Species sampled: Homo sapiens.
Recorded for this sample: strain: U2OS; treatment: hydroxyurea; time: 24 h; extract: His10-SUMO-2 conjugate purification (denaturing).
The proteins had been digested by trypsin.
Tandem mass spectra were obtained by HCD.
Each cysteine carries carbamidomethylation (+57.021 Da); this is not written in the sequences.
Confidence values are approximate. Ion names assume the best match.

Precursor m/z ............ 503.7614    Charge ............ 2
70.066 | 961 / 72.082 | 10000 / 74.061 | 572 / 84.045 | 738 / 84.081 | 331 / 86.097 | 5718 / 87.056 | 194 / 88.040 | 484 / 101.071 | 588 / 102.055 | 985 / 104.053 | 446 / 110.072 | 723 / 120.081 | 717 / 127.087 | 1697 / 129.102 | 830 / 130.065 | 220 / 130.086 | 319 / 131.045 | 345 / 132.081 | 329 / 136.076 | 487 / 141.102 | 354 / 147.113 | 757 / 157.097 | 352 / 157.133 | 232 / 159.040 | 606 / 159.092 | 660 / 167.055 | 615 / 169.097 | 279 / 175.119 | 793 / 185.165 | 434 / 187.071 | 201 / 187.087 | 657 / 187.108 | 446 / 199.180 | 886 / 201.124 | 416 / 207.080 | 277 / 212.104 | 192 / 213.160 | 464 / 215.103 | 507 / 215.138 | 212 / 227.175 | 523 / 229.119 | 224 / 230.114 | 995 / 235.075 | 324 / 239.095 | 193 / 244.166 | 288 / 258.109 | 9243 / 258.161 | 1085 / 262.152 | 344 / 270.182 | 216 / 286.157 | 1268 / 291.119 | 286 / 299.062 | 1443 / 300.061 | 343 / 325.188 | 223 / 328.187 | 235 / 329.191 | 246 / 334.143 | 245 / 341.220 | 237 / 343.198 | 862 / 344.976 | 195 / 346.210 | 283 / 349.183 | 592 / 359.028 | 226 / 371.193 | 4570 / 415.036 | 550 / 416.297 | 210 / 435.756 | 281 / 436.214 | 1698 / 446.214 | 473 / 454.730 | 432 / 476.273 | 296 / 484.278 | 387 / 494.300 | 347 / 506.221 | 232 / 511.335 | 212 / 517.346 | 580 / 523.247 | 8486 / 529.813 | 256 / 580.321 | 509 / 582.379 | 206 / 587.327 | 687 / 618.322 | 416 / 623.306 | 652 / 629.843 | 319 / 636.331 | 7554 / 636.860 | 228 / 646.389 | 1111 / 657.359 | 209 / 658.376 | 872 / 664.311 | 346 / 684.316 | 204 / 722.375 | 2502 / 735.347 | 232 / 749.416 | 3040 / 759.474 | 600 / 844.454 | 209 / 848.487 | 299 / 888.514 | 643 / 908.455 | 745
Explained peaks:
72.08,immonium V
86.10,immonium L/I
88.04,immonium D
131.05,a1
159.04,b1
175.12,y1
185.17,VL-CO internal
199.18,LL-CO internal
201.12,LS internal
213.16,VL internal
227.18,LL internal
230.11,a2
258.11,b2
262.15,y2
343.20,a3
349.18,y3
371.19,b3
436.21,y4
484.28,b4
506.22,y5-NH3
523.25,y5
618.32,y6-H2O
636.33,y6
749.42,y7
848.49,y8
Shortlist:
1. [Carbamyl]-DVLLSSSSR - 99%
Molecular formula: C40H71N13O17; Error: -0.8 ppm; Source protein: Zinc finger protein 281 (ZNF281, Q9Y2X9); Protein positions: 194-202; Precursor neutral mass: 1005.508 Da